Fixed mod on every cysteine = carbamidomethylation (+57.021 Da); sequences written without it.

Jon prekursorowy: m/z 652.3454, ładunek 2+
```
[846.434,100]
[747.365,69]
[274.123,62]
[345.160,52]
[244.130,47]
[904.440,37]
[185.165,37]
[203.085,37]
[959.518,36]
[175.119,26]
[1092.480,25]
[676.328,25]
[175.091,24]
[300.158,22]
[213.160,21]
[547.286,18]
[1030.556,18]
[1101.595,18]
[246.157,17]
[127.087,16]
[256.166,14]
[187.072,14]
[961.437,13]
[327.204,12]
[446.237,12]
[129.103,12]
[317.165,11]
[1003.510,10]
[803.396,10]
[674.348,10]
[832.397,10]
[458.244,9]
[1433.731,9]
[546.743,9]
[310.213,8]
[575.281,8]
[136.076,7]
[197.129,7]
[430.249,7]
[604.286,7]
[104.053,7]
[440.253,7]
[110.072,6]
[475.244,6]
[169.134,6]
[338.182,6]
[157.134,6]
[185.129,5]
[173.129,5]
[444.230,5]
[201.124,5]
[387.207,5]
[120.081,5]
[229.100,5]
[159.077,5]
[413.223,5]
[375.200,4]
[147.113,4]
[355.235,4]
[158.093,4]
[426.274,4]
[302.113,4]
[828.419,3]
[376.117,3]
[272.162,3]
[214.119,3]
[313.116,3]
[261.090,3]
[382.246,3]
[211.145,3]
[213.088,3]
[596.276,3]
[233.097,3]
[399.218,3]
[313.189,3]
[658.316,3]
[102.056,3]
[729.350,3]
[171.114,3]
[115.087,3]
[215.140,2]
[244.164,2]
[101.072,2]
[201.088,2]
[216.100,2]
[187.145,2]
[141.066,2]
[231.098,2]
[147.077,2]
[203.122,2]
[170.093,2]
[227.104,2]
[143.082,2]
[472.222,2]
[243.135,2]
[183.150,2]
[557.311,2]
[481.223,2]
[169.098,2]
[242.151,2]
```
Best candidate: AMAAIVAETAEAR
ID confidence: 90%
Alternative assignments: nothing close
Mods: none; Calculated monoisotopic mass: 1302.6602 Da; Bonds covered: 11 of 12; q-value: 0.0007; Protein's organism: Sordaria macrospora
Peak identities: 175.119 y1; 246.157 y2; 375.200 y3; 446.237 y4; 547.286 y5; 676.328 y6; 747.365 y7; 846.434 y8; 959.518 y9; 1030.556 y10; 1101.595 y11; 203.085 b2; 274.123 b3; 345.160 b4; 458.244 b5; 557.311 b6; 158.093 y1-NH3; 658.316 y6-H2O; 729.350 y7-H2O; 828.419 y8-H2O; 175.091 a2; 317.165 a4; 430.249 a5; 115.087 internal-AA-CO; 143.082 internal-AA; 157.134 internal-AI-CO; 171.114 internal-VA; 185.129 internal-AI; 185.165 internal-IV-CO; 201.088 internal-AE; 213.088 internal-ET-H2O; 213.160 internal-IV; 231.098 internal-ET; 256.166 internal-AAI; 300.158 internal-VAE; 355.235 internal-AAIV; 387.207 internal-MAAI; 102.056 imm(E); 104.053 imm(M)

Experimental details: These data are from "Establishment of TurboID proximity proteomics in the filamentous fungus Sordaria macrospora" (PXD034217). Sample: Sordaria macrospora. The sample: material: mycelium; medium: Sordaria Westergaard's medium with 50 nM biotin and 40 mg/L arginine; time: 4 days growth; treatment: biotin boost 10 µM, 30 min; extract: biotin affinity purification (Strep-Tactin). The proteins had been digested by trypsin. Instrument used: Q Exactive HF. Fragments with a clear isotope pattern were recalculated as singly charged ions.